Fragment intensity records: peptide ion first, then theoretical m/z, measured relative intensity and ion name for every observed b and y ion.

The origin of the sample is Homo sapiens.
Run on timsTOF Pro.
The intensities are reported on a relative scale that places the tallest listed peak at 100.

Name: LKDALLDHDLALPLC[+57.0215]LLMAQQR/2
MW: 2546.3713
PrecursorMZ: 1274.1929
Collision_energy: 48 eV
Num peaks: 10
502.273 30 y4
633.314 100 y5
769.445 62 b7
906.504 14 b8
1021.531 37 b9
1134.615 36 b10
1205.652 14 b11
1229.649 37 y10
1413.771 32 y12
1641.881 14 y14

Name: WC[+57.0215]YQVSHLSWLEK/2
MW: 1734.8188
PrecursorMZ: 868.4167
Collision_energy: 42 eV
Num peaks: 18
276.155 81 y2
347.117 62 b2
389.239 62 y3
510.181 66 b3
575.319 78 y4
638.239 89 b4
662.351 39 y5
737.308 92 b5
775.435 16 y6
912.494 16 y7
999.526 69 y8
1074.483 38 b8
1098.594 100 y9
1161.515 20 b9
1226.653 16 y10
1347.594 70 b10
1389.716 64 y11
1549.747 41 y12

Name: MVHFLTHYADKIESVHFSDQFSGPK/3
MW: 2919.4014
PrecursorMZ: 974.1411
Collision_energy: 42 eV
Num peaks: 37
301.187 58 y3
368.175 13 b3
388.219 67 y4
515.244 39 b4
515.252 74 b8^2
535.287 30 y5
550.771 53 b9^2
575.270 96 y10^2
628.328 92 b5
663.346 40 y6
668.320 72 y12^2
672.332 100 b11^2
728.874 43 b12^2
729.375 59 b6
732.841 28 y13^2
778.373 11 y7
789.383 36 y14^2
853.431 81 y15^2
865.405 47 y8
866.434 41 b7
886.445 90 b15^2
946.463 13 y17^2
954.975 57 b16^2
1012.473 42 y9
1027.995 46 y18^2
1028.509 47 b17^2
1029.497 59 b8
1096.524 23 y19^2
1147.048 29 y20^2
1149.532 23 y10
1203.590 71 y21^2
1215.562 11 b10
1248.601 40 y11
1277.124 62 y22^2
1335.633 46 y12
1339.129 28 b23^2
1464.675 36 y13